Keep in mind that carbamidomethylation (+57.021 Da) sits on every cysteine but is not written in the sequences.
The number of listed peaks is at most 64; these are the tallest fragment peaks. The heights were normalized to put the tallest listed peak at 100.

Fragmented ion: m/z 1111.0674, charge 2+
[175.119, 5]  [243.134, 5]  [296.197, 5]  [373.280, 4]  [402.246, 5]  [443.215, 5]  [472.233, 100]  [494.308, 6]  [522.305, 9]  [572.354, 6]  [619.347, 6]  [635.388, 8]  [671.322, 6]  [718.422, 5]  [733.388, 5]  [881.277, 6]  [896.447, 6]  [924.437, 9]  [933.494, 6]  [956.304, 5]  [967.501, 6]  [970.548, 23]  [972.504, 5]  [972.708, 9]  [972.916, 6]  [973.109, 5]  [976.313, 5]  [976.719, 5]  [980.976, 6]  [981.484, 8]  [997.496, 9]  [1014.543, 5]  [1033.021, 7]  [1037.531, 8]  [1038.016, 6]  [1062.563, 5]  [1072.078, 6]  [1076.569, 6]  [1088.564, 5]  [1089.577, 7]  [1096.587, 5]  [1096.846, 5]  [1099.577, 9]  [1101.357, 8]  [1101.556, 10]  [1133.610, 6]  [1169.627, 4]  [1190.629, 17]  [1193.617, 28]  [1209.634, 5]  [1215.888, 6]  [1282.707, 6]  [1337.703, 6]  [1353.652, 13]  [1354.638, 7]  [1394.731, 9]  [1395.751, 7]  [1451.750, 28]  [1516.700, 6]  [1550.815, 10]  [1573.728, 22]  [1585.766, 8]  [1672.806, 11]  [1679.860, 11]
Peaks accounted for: 1451.75 -> y14+; 970.55 -> y9+; 1190.63 -> y11+; 1679.86 -> y16+; 1550.82 -> y15+; 1394.73 -> y13+; 981.48 -> y19-NH3++; 572.35 -> y5+; 671.32 -> b6+; 1133.61 -> y10+; 1337.70 -> y12+; 243.13 -> b2+; 175.12 -> y1+; 443.22 -> b4+; 402.25 -> y3+
Sequence: LEEAVEVGGFGYPAMVAVNIR
Match confidence: confident, 99%
Not ruled out: n/a
PTMs: none
Calculated mass: 2220.1249 Da
Precursor mass error: -2.1 ppm
Intensity explained: 25%
Bond coverage: 13 of 20
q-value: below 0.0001
Species: Nematostella vectensis
Precursor neutral mass: 2220.120 Da

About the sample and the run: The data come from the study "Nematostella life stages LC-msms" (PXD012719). The specimen is from Nematostella vectensis. Proteins were cut into peptides with trypsin. The peptide ions were fragmented by HCD; the mass spectrometer was Q Exactive.